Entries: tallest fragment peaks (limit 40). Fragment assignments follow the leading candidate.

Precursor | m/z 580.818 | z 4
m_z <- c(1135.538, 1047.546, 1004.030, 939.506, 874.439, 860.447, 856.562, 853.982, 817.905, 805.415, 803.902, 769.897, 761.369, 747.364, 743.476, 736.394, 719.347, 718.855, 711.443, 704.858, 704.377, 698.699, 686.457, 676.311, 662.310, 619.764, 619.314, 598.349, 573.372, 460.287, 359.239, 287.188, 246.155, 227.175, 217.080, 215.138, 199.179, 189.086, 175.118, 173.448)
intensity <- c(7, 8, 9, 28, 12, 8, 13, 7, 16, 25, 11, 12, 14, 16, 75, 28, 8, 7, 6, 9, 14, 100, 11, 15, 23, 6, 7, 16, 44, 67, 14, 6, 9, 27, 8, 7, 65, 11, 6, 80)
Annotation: {"175.118": "y1", "189.086": "internal SE-28", "199.179": "a2", "215.138": "internal IT", "217.080": "internal SE", "227.175": "b2", "246.155": "y2", "287.188": "y5^2+", "359.239": "y3", "460.287": "y4", "573.372": "y5", "686.457": "y6", "698.699": "y19^3+", "736.394": "y20^3+", "743.476": "y7", "817.905": "b15^2+", "856.562": "y8", "874.439": "b16^2+", "939.506": "y17^2+", "1004.030": "y18^2+", "1047.546": "y19^2+"}
Best match: ILSEGDEARKDSYIGLITLAR
Confidence in the match: 99%
Elemental formula: C101H170N28O34 | Cleavages seen: 12 of 20 | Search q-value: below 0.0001 | Protein match: arginine--tRNA ligase (CLOSTASPAR_03633, C0D2Z3) | Residues: 210-230 | Protein's organism: [Clostridium] asparagiforme

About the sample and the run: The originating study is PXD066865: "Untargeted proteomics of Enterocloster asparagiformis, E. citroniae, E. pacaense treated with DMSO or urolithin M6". Sample conditions: material: cell lysate; treatment: vehicle (DMSO); time: 4 h. Peptides were generated by digestion with trypsin. Instrument = Orbitrap Fusion.